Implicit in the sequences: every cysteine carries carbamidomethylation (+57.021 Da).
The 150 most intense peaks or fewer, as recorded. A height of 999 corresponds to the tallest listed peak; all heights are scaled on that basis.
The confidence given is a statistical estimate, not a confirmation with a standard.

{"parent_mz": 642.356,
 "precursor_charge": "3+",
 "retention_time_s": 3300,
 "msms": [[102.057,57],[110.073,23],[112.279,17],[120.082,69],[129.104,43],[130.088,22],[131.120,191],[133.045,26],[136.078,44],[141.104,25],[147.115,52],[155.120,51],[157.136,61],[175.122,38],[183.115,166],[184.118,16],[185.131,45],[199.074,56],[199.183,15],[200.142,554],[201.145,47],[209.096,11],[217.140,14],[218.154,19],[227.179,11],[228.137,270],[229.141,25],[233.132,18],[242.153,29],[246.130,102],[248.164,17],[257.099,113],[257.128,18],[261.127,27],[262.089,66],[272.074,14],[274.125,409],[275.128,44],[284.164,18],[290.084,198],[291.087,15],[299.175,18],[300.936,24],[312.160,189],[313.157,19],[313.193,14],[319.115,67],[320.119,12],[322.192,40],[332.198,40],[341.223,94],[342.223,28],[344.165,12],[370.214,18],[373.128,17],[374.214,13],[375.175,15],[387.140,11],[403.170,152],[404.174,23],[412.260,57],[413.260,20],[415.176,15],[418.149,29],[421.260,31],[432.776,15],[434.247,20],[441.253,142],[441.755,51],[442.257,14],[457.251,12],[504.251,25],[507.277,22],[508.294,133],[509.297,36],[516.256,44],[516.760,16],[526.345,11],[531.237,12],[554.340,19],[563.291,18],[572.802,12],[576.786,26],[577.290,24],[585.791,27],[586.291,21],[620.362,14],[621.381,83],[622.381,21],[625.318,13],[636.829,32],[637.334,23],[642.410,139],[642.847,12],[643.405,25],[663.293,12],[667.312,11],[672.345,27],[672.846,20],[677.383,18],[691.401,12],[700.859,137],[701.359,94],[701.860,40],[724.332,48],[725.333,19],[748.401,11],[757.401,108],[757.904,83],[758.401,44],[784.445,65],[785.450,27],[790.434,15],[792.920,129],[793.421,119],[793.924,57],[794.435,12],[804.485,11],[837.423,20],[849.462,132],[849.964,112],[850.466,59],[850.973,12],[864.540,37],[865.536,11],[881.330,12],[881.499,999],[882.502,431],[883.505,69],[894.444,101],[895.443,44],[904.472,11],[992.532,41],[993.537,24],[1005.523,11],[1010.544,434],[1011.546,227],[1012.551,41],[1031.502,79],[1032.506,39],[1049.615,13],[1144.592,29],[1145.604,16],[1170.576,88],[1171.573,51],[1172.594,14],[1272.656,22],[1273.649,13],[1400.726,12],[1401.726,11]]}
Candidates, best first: {"NIIALGAGALHGLGYGDNAK": "confident, 99%"}
Chemical formula: C85H137N25O26 | Calculated monoisotopic mass: 1924.0167 Da | Intensity explained: 34% | Bonds covered: 16 of 19 | Protein match: Glycerol-3-phosphate dehydrogenase [NAD(P)+] (gpsA, A0AAW9K1S8) | Species: Carnobacterium maltaromaticum | Measured neutral mass: 1924.046 Da
Matched peaks:
- y1, 147.115
- y2, 218.154
- y3, 332.198
- y5, 504.251
- y6, 667.312
- y7, 724.332
- y8, 837.423
- y9, 894.444
- y10, 1031.502
- y10²⁺, 516.256
- y11, 1144.592
- y11²⁺, 572.802
- y13, 1272.656
- y13²⁺, 636.829
- y14²⁺, 672.345
- y15²⁺, 700.859
- y16²⁺, 757.401
- y17²⁺, 792.920
- y18²⁺, 849.462
- b2, 228.137
- b3, 341.223
- b4, 412.260
- y1-H2O, 129.104
- y1-NH3, 130.088
- y16-H2O²⁺, 748.401
- a2, 200.142
- int. ALG, 242.153
- int. GAGA, 257.128
- int. LGAG, 299.175
- int. ALGA, 313.193
- immonium H, 110.073
- immonium Y, 136.078
- a2 iso1, 201.145
- b2 iso1, 229.141
- b3 iso1, 342.223
- b4 iso1, 413.260
- y10²⁺ iso1, 516.760
- y13²⁺ iso1, 637.334
- y14²⁺ iso1, 672.846
- y15²⁺ iso1, 701.359
- y15²⁺ iso2, 701.860
- y7 iso1, 725.333
- y16²⁺ iso1, 757.904
- y16²⁺ iso2, 758.401
- y17²⁺ iso1, 793.421
- y17²⁺ iso2, 793.924
- y18²⁺ iso1, 849.964
- y18²⁺ iso2, 850.466
- y18²⁺ iso3, 850.973
- y9 iso1, 895.443
- y10 iso1, 1032.506
- y11 iso1, 1145.604
- y13 iso1, 1273.649
Probably co-isolated: ICEPYLSVFR, charge 2, m/z 642.34; its peaks: y1 175.122, b2 274.125, y2 322.192, b3 403.170, y3 421.260, y4 508.294, y5 621.381, b5 663.293, y6 784.445, y7 881.499, y8 1010.544, y9 1170.576

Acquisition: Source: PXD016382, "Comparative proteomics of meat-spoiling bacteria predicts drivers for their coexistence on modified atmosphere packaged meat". Conditions of this sample: material: bacterial cells; medium: meat simulation medium; time: exponential growth phase. Digestion: trypsin. Acquisition details: instrument Q Exactive HF-X, fragmentation HCD.